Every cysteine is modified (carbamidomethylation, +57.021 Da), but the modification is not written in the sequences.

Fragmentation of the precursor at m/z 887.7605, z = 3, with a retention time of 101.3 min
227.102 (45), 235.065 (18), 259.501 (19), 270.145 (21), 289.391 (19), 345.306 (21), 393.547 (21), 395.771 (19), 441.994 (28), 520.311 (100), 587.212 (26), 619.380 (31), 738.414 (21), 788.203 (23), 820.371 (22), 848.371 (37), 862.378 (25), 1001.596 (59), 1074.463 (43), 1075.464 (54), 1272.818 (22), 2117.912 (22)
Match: YCRPEAAPEPEMGGDPTAIVPYLK (60%)
Fragment matches: 270.145 (int. PTA), 520.311 (y4), 587.212 (int. PEMGGD), 619.380 (y5), 820.371 (a7), 848.371 (b7), 1001.596 (y9), 1074.463 (b9), 1075.464 (b9 13C)

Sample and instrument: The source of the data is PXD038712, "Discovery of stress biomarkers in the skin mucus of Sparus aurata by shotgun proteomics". The sample is from Sparus aurata. Experimental condition: material: skin mucus; treatment: hypoxia. For digestion, trypsin was used. Instrument: Q Exactive.